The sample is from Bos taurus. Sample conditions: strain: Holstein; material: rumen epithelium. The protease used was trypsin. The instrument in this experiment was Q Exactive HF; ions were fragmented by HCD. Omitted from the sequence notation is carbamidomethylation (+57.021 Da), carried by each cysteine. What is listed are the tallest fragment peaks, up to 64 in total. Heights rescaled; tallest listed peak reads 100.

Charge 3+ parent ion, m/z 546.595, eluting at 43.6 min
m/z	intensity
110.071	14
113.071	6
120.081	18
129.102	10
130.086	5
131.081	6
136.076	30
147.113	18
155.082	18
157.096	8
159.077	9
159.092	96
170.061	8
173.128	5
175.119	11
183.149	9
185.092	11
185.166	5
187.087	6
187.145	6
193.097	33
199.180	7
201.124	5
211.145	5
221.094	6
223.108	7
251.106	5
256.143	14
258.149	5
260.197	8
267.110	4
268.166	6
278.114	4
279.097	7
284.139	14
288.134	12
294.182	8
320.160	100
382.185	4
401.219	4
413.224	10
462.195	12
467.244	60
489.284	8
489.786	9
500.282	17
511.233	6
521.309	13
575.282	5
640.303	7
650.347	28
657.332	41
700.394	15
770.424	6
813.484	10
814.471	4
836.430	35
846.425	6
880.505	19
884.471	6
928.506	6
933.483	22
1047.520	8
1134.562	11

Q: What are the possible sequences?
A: GYWPSYNIPFHEK (prob. 0.99)

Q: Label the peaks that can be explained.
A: 147.113 (y1); 657.332 (y5); 770.424 (y6); 884.471 (y7); 1047.520 (y8); 1134.562 (y9); 221.094 (b2); 129.102 (y1-H2O); 130.086 (y1-NH3); 258.149 (y2-H2O); 640.303 (y5-NH3); 320.160 (y5-H2O++); 193.097 (a2); 157.096 (int(PS-CO)); 183.149 (int(IP-CO)); 185.092 (int(PS)); 211.145 (int(IP)); 223.108 (int(SY-CO)); 251.106 (int(SY)); 256.143 (int(WP-CO)); 267.110 (int(HE)); 278.114 (int(YN)); 284.139 (int(WP)); 511.233 (int(PFHE)); 575.282 (int(PSYNI)); 110.071 (immonium H); 120.081 (immonium F); 136.076 (immonium Y); 159.092 (immonium W)

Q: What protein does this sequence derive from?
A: Phospholipase B-like 1 (PLBD1, Q9GL30), residues 393 to 405.